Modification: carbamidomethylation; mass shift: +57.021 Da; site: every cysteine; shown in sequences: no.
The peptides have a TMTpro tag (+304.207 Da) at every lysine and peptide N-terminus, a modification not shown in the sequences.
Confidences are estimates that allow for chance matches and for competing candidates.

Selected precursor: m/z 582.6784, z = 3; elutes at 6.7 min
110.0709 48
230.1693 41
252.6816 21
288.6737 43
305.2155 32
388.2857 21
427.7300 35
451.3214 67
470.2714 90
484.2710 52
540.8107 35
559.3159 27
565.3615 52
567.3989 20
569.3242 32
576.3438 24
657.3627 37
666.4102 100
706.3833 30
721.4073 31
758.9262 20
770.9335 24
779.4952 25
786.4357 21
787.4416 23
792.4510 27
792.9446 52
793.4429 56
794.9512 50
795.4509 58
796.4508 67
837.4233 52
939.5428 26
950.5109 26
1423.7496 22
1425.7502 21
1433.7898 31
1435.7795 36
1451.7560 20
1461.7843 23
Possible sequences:
  RDFMLITNK [very strong]
Chemical formula: C66[13C]14H134N16[15N]4O20S; Precursor mass error: -1.2 ppm; Matched intensity: 39%; Cleavages seen: 6 of 8; Protein match: Protein Churchill (CHURC1, Q8WUH1); Location: 36-44; Precursor neutral mass: 1745.013 Da; Order taken from the database: R1-D2, F3-M4
Annotated peaks:
b2 2+	288.6737
cleaved tag	305.2155
b4 2+	427.7300
y1	451.3214
b5 2+	484.2710
b6 2+	540.8107
b2-NH3	559.3159
y2	565.3615
b2	576.3438
y3	666.4102
b3-NH3	706.3833
y4	779.4952
b4-NH3	837.4233
b5-NH3	950.5109

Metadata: The analysed material came from Homo sapiens. Conditions of this sample: run type: fraction series; material: spinal cord tissue; extract: high-pH reversed-phase peptide fraction; fraction: 25. The proteins had been digested by trypsin. MS2 spectra: HCD, acquired on Orbitrap Astral.